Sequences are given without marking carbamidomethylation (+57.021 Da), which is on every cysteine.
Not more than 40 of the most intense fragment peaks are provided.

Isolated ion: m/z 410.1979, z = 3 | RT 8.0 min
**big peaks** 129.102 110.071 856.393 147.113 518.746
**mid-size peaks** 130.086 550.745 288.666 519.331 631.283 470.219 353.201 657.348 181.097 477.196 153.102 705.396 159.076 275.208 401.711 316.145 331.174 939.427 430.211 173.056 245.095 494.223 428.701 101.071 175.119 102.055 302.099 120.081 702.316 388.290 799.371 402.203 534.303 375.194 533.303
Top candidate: KPM(ox)GPAHW(diox)EK, probability 0.85 / KP(ox)MGPAHW(diox)EK, probability 0.05
Theoretical neutral mass: 1227.5706 Da
Share of listed intensity explained: 59%
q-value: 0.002
Residues whose order the peaks leave open: P2-M3, W8-E9
Fragment assignments (best match): 147.113 = y1, 494.223 = y3, 631.283 = y4, 316.145 = y4++, 702.316 = y5, 799.371 = y6, 856.393 = y7, 428.701 = y7++, 550.745 = y9++, 430.211 = b4, 129.102 = y1-H2O, 130.086 = y1-NH3, 477.196 = y3-NH3, 939.427 = y8-CH4SO, 518.746 = y9-CH4SO++, 534.303 = b6-CH4SO, 102.055 = imm. E, 110.071 = imm. H

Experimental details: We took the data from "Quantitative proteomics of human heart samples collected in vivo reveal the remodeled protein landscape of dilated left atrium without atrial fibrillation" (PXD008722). The sample material stems from Homo sapiens. The digestion used trypsin. The spectra come from Q Exactive, and fragmentation was by HCD.